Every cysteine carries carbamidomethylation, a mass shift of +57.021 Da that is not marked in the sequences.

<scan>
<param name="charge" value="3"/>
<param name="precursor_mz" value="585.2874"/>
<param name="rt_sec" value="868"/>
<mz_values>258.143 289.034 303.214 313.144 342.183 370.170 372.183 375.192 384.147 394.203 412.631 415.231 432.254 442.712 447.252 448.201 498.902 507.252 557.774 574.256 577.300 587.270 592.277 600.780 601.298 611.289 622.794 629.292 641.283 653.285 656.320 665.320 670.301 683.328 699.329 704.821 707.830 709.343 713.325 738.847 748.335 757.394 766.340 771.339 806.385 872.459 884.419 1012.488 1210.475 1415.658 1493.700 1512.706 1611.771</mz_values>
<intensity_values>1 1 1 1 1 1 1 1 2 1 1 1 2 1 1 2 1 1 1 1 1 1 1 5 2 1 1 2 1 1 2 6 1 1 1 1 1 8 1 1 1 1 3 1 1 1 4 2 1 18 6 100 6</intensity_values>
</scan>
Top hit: AAVPSGASTGAHEAN(deam)EKR
Confidence in the match: probable
Mods: deamidation on N15
Chemical formula: C71H116N24O28
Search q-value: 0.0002
Organism: Caulobacter vibrioides
Measured neutral mass: 1752.840 Da
Identified fragments: int. EK at 258.143, y2+ at 303.214, y3-NH3+ at 415.231, y3+ at 432.254, y7++ at 442.712, y11-NH3++ at 592.277, y11++ at 600.780, y5-NH3+ at 601.298, b15-NH3++ at 653.285, y14-H2O++ at 699.329, y15-NH3++ at 748.335, y16++ at 806.385, y7+ at 884.419, y9+ at 1012.488, y14+ at 1415.658, y15+ at 1512.706, y16+ at 1611.771

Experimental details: Origin (species): Caulobacter vibrioides NA1000. Sample conditions: strain: NA1000; material: whole cells. Digestion protease: trypsin. MS instrument: timsTOF Pro.